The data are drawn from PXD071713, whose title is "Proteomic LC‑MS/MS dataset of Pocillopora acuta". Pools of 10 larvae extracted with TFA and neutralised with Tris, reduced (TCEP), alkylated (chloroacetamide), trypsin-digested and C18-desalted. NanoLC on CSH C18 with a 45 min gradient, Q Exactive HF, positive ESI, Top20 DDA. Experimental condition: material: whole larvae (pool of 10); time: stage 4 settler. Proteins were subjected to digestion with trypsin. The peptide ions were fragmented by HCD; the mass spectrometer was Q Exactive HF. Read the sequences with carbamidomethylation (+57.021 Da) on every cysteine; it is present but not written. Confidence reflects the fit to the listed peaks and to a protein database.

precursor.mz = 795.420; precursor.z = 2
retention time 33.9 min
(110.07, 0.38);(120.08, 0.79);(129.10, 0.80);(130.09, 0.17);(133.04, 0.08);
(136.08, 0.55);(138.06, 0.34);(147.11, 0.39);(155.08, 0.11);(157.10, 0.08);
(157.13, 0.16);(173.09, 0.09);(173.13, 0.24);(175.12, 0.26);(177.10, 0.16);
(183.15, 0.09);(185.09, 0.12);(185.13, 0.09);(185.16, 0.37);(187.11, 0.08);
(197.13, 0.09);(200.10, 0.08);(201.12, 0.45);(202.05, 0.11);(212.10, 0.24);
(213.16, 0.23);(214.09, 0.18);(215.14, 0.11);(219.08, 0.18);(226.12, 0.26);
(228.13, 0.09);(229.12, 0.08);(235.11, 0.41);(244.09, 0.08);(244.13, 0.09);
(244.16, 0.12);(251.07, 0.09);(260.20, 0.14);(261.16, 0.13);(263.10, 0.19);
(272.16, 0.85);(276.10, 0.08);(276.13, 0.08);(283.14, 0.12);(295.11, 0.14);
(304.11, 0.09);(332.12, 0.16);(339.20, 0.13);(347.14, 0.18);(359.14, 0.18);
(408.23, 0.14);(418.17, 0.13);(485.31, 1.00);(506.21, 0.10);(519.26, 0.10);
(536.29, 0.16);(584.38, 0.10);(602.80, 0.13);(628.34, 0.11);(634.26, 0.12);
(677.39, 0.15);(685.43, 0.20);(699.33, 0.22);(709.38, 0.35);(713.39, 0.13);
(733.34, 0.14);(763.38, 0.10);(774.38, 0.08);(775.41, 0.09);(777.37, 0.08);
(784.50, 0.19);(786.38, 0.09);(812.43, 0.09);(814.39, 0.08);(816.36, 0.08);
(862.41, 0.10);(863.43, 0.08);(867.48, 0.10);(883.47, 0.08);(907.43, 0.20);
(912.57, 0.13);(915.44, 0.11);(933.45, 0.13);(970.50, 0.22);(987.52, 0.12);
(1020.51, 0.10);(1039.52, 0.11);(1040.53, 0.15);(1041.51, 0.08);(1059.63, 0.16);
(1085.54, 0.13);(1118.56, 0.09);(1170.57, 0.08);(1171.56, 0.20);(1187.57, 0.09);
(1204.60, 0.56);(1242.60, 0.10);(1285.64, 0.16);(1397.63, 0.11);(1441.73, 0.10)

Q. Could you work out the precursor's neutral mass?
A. 1588.825 Da = 2 × (m/z − 1.00728).

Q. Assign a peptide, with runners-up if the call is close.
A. TAPNM[Oxidation]FQVTVPQLK
How sure: 99%

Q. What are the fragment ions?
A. 485.31 (y4), 129.10 (y1-18), 120.08 (immonium F), 147.11 (y1), 709.38 (y12(2+)), 685.43 (y6), 784.50 (y7), 130.09 (y1-17), 1059.63 (y9), 677.39 (y12-64(2+)), 733.34 (int PNM[Oxidation]FQV), 260.20 (y2), 912.57 (y8), 339.20 (int PQL), 283.14 (int APN), 155.08 (b2-18), 506.21 (int PNM[Oxidation]F), 584.38 (y5), 173.09 (b2)
Probable second peptide in the scan: AM[Oxidation]QAMGDFAIQFNK, charge 2, m/z 794.37; its peaks: 219.08 (b2), 261.16 (y2), 347.14 (b3), 408.23 (y3), 418.17 (b4), 536.29 (y4), 1039.52 (y9), 1170.57 (y10)